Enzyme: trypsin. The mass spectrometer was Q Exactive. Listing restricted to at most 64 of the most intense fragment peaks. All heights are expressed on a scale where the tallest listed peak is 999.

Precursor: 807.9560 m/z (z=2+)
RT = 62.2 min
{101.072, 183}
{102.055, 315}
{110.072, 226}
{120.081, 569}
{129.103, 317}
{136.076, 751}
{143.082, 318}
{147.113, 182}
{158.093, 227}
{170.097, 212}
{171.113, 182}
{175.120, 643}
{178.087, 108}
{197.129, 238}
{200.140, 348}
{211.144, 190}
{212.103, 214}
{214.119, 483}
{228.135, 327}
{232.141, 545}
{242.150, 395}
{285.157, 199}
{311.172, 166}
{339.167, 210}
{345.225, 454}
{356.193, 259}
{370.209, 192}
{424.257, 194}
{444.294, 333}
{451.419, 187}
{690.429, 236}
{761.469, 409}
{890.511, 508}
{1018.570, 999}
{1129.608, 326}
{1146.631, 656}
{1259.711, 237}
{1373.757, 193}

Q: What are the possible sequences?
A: AAVNLQQEAFVVIGR, probability 0.99

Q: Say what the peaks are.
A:
m/z 101.072: immonium Q
m/z 102.055: immonium E
m/z 120.081: immonium F
m/z 143.082: b2
m/z 158.093: y1-NH3
m/z 171.113: internal-AV
m/z 175.120: y1
m/z 200.140: internal-NL-CO
m/z 214.119: internal-VN
m/z 228.135: internal-NL
m/z 232.141: y2
m/z 242.150: b3
m/z 285.157: internal-AVN
m/z 339.167: b4-NH3
m/z 345.225: y3
m/z 356.193: b4
m/z 370.209: internal-LQQ
m/z 444.294: y4
m/z 690.429: y6
m/z 761.469: y7
m/z 890.511: y8
m/z 1018.570: y9
m/z 1129.608: y10-NH3
m/z 1146.631: y10
m/z 1259.711: y11
m/z 1373.757: y12

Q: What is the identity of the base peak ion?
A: m/z 1018.570 is identified as y9, representing the last 9 residues (QEAFVVIGR), charge 1+.

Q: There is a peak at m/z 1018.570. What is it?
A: m/z 1018.570 is due to y9, that is, the last 9 residues (QEAFVVIGR), charge 1+.

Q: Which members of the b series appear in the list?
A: b2, b3 and b4.